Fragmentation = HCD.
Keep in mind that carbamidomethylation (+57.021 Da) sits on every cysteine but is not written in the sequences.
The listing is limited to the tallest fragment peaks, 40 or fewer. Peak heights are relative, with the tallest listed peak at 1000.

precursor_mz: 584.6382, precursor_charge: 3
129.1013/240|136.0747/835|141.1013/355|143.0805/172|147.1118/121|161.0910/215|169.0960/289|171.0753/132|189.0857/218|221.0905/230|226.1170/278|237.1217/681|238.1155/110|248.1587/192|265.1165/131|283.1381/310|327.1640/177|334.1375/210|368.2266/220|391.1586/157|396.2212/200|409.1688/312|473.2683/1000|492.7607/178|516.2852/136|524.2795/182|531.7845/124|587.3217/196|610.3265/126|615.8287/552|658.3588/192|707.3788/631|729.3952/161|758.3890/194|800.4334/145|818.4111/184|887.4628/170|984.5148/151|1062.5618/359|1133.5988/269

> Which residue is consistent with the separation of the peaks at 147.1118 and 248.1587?
Observed difference: 101.0469. Matching residue: threonine (T). Residue mass: 101.0477.

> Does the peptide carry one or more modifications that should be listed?
None to report.

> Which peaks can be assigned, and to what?
147.1118 [y1 +K]; 248.1587 [y2 +T]; 473.2683 [y4 +PQ]; 610.3265 [y5 +H]; 707.3788 [y6 +P]; 1062.5618 [y10]; 531.7845 [y10++]; 1133.5988 [y11 +A]; 615.8287 [y12++ +P]; 189.0857 [b2 +ST]; 409.1688 [b4 +YG]; 129.1013 [y1-H2O]; 818.4111 [y7-NH3]; 171.0753 [b2-H2O]; 334.1375 [b3-H2O]; 391.1586 [b4-H2O]; 161.0910 [a2]; 141.1013 [int. PA-CO]; 169.0960 [int. PA]; 221.0905 [int. YG]; 226.1170 [int. QP]; 237.1217 [int. TY-CO]; 265.1165 [int. TY]; 283.1381 [int. PAGG]; 327.1640 [int. PQT]; 396.2212 [int. GIQP]; 524.2795 [int. PAGGIQ]; 136.0747 [imm. Y]

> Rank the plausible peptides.
STYGLPAGGIQPHPQTK 0.99